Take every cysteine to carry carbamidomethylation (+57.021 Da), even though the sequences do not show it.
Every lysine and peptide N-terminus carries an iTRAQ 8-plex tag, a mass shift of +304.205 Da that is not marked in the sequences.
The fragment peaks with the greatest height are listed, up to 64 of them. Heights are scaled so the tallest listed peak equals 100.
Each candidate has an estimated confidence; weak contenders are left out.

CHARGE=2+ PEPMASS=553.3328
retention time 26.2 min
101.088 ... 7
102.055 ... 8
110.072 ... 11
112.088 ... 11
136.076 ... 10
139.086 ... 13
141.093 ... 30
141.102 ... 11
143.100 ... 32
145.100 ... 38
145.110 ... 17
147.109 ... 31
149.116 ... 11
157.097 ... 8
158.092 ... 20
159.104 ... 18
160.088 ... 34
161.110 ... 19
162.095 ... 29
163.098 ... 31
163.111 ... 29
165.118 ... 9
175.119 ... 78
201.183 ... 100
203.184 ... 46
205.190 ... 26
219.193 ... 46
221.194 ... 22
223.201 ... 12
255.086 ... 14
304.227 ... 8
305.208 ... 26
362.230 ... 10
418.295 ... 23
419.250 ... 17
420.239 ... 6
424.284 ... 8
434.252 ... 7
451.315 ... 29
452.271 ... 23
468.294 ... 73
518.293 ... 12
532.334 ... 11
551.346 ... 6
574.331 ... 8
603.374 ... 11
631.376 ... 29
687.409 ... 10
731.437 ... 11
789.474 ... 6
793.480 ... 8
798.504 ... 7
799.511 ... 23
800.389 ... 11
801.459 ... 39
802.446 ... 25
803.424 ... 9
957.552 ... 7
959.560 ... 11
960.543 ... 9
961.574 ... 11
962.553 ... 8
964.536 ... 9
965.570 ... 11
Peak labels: 175.119 y1 +R | 574.331 y5 | 687.409 y6 +L | 419.250 b1 +N | 532.334 b2 +L | 603.374 b3 +A | 731.437 b4 +Q | 158.092 y1-NH3 | 112.088 immonium R-NH3 | 305.208 tag ion
Top candidate: NLAQLSR - 0.90
Mass error: -4.3 ppm
Share of listed intensity explained: 16%
Backbone bonds with an ion: 5 of 6
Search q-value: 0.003
Species: Homo sapiens
Neutral mass: 1104.651 Da
Residues the ladder does not order: L5-S6

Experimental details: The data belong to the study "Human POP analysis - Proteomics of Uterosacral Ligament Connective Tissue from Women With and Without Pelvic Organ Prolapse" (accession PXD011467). Taxonomy: Homo sapiens. Recorded for this sample: material: uterosacral ligament connective tissue. The digesting enzyme was trypsin. The measurements were made on Q Exactive.